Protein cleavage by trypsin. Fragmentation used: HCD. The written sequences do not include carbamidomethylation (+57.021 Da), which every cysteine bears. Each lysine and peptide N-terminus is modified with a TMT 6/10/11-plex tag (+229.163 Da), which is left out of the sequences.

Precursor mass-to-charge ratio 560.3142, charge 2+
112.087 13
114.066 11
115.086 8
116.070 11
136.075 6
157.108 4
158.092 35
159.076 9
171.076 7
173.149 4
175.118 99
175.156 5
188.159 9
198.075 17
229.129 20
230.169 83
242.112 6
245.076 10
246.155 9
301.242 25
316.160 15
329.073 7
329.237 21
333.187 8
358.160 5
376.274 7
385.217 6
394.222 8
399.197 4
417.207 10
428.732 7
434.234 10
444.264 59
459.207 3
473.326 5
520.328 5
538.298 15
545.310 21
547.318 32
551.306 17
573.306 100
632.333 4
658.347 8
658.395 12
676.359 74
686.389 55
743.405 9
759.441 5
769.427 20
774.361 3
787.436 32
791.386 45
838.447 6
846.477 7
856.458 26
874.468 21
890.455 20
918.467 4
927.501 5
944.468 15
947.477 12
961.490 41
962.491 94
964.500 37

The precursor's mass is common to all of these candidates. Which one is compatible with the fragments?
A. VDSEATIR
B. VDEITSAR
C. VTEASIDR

B. Matched b and y ions: 5 for A, 13 for B and 3 for C.

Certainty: 0.99
Fragment matches: 573.306 [b3] | 175.118 [y1] | 230.169 [whole tag] | 676.359 [y6] | 444.264 [b2] | 686.389 [b4] | 791.386 [y7] | 158.092 [y1-NH3] | 547.318 [y5] | 787.436 [b5] | 856.458 [b6-H2O] | 301.242 [a1] | 874.468 [b6] | 545.310 [a3] | 329.237 [b1] | 229.129 [y2-NH3] | 769.427 [b5-H2O] | 551.306 [prec-H2O^2] | 316.160 [y3-NH3] | 112.087 [imm(R-NH3)] | 658.395 [a4] | 245.076 [internal DE] | 417.207 [y4-NH3] | 434.234 [y4] | 246.155 [y2] | 159.076 [internal SA] | 333.187 [y3] | 658.347 [y6-H2O] | 846.477 [a6] | 358.160 [internal DEI] | 927.501 [b7-H2O] | 759.441 [a5] | 157.108 [y1-H2O] | 774.361 [y7-NH3] | 459.207 [internal DEIT]